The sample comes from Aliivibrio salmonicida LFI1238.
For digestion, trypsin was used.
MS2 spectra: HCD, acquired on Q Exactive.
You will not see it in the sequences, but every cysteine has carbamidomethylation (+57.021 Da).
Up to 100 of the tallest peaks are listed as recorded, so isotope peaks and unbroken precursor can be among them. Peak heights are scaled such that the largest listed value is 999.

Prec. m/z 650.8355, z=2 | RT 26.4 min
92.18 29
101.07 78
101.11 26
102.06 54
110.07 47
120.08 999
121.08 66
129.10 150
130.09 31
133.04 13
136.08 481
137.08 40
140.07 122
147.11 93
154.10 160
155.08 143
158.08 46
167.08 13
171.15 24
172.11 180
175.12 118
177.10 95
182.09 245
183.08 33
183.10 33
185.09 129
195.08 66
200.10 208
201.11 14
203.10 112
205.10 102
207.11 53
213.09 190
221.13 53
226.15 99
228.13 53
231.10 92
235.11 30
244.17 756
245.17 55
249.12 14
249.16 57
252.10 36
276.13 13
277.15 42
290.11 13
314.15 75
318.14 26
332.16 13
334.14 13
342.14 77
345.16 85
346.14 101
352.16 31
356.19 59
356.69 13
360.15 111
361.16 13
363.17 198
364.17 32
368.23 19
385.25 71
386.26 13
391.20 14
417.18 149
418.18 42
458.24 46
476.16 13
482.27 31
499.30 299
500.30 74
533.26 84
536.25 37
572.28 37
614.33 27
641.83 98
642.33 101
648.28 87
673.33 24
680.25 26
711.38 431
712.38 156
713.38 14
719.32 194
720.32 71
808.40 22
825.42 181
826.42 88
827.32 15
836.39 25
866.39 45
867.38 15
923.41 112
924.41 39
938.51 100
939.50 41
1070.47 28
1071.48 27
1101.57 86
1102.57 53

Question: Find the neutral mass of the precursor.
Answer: 1299.656 Da, found by subtracting 1.00728 from the m/z and multiplying the difference by 2.

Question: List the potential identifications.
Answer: QAYLNPDNPLR
ID confidence: high, 99%
Could also be: none found

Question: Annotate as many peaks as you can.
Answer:
175.12	y1
385.25	y3
499.30	y4
614.33	y5
711.38	y6
356.19	y6²⁺
825.42	y7
938.51	y8
1101.57	y9
200.10	b2
363.17	b3
368.23	y3-NH3
482.27	y4-NH3
808.40	y7-NH3
182.09	b2-H2O
183.08	b2-NH3
345.16	b3-H2O
346.14	b3-NH3
458.24	b4-H2O
572.28	b5-H2O
101.07	a1
172.11	a2
641.83	parent-H2O²⁺
391.20	internal YLN
136.08	imm Y
137.08	imm Y M+1
183.10	b2-H2O M+1
201.11	b2 M+1
356.69	y6²⁺ M+1
364.17	b3 M+1
386.26	y3 M+1
500.30	y4 M+1
642.33	parent-H2O²⁺ M+1
712.38	y6 M+1
713.38	y6 M+2
826.42	y7 M+1
939.50	y8 M+1
1102.57	y9 M+1
Probably mixed in: ETFGFADSSDPK/2 at m/z 650.79, with y1 147.11, b2 231.10, y2 244.17, y5 533.26, y6 648.28, y7 719.32, y8 866.39, y9 923.41, y10 1070.47